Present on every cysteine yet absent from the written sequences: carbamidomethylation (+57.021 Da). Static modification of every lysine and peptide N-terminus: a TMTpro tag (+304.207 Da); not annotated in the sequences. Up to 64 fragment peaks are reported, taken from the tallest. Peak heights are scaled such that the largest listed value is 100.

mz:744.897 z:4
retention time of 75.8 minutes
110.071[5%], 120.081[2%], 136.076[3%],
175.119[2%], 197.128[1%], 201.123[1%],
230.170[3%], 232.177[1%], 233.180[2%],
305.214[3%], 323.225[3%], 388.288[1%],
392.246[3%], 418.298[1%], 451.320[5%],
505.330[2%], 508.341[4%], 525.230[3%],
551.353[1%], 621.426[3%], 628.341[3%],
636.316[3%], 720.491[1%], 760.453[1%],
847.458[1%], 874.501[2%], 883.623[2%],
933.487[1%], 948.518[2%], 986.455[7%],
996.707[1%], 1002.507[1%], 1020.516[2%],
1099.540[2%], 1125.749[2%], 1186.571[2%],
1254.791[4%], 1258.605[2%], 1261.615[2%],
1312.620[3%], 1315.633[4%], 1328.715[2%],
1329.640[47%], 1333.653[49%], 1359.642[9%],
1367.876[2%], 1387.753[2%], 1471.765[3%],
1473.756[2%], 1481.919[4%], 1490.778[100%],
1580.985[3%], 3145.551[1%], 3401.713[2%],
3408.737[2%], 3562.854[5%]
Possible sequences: {"EDSPLSSPSSQPGTPDEQLVLGK": "90%"}
Modified residues: only the fixed ones
Chemical formula: C116[13C]14H212N28[15N]4O46
Calculated mass: 2975.5585 Da
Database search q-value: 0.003
Stretches of unproven order: E1-S3, P4-S6, P8-L19
Marked peaks:
y(1) 451.320
y(2) 508.341
y(3) 621.426
tag ion 305.214
b(3) 636.316
b(7) 1020.516
b(7)-H2O 1002.507
y(4) 720.491
b(6) 933.487

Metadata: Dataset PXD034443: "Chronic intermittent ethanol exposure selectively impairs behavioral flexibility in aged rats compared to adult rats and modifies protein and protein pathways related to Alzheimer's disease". The sample derives from Rattus norvegicus. Recorded for this sample: material: hippocampus; time: aged (70 weeks old at start); tmt mix: ethanol gavage and water gavage rats; fraction: 17. Enzyme: trypsin. Data were collected on Q Exactive HF.